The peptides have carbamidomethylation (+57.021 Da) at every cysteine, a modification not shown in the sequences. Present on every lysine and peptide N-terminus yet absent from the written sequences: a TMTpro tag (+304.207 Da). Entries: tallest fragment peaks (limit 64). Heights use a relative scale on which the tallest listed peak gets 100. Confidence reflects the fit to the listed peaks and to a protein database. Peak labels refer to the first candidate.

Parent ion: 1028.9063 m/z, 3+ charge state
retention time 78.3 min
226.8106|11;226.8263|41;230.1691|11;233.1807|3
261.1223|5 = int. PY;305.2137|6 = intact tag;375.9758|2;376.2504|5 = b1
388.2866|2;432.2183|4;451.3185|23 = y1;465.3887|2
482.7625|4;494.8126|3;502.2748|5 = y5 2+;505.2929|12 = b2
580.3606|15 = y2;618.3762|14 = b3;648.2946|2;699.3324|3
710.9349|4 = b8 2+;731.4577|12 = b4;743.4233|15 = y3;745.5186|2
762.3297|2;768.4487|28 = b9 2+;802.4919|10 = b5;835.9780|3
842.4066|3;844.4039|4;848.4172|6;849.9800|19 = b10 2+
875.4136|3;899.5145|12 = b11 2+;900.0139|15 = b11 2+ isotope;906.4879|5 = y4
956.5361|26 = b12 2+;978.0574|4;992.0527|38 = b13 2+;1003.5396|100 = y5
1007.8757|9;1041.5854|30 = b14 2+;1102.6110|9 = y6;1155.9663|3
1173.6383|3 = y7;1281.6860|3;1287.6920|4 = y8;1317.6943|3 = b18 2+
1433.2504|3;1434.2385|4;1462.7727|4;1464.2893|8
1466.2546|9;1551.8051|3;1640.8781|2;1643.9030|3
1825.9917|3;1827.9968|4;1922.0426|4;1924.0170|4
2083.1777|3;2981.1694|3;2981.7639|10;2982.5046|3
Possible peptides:
* AELLAGEKDYVNAVPYYEK | 99%
Modified residues: only the fixed ones; Chemical formula: C124[13C]21H225N25[15N]6O41; Precursor error: -1.0 ppm; Backbone bonds with an ion: 16 of 18; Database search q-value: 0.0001; From protein: Uncharacterized protein (Bd0075, Q6MRK3); Residues: 352-370

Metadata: Biological source: Bdellovibrio bacteriovorus HD100. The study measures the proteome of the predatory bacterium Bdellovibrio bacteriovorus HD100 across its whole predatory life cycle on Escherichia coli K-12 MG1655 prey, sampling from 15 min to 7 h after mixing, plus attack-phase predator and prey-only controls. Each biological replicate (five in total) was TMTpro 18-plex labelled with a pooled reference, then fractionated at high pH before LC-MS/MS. The sample: strain: HD100 and K-12 MG1655; material: cell pellet; genotype: wild type; medium: Ca/HEPES buffer. Peptides were produced with trypsin as the protease. The spectra were recorded on Orbitrap Fusion Lumos.